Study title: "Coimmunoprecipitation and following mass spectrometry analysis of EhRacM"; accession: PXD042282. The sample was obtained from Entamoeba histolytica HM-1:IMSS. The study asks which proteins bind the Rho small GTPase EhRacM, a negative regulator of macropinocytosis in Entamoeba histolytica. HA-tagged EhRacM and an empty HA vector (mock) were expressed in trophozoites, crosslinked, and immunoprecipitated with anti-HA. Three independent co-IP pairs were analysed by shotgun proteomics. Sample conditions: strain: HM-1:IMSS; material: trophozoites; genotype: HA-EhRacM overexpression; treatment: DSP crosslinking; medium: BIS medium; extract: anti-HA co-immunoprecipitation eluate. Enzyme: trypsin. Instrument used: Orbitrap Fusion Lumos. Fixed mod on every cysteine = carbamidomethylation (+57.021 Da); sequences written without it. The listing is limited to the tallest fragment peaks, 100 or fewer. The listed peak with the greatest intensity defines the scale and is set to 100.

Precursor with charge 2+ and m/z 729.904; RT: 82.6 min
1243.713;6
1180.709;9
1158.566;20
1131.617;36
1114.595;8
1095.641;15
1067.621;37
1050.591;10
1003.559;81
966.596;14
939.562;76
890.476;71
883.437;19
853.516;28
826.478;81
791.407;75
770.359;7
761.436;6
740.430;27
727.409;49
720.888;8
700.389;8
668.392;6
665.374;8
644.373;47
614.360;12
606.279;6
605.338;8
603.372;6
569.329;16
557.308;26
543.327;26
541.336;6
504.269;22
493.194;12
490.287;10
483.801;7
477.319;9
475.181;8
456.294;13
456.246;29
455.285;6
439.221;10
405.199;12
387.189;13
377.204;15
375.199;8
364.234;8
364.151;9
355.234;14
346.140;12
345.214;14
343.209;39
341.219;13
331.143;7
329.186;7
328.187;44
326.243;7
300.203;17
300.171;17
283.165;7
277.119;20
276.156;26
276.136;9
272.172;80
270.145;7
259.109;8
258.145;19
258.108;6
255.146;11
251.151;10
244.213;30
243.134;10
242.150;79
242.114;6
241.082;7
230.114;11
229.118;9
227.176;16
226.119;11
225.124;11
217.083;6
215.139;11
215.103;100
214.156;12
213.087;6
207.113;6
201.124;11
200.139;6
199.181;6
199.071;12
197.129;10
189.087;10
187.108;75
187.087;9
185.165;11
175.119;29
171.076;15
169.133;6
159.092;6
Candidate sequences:
1. DVLQLVM(+15.99)TSLAPR, 0.99
Molecular formula: C63H111N17O20S
Intensity explained: 62%
Cleavages seen: 11 of 12
Annotated peaks: internal-TS-H2O (171.076), y1 (175.119), a2 (187.108), internal-TS (189.087), internal-SL (201.124), internal-LQ-CO (214.156), b2 (215.103), internal-LQ (242.150), y2-NH3 (255.146), y2 (272.172), b3 (328.187), internal-VLQ (341.219), y3 (343.209), internal-LQL (355.234), b4-NH3 (439.221), b4 (456.246), y4 (456.294), a5 (541.336), y5 (543.327), y10-H2O^2+ (557.308), b5 (569.329), y6 (644.373), b6 (668.392), y7-CH4SO (727.409), y7 (791.407), y8-CH4SO (826.478), y8 (890.476), y9-CH4SO (939.562), y9 (1003.559), y10-CH4SO (1067.621), y10-NH3 (1114.595), y10 (1131.617), y11-CH4SO (1180.709)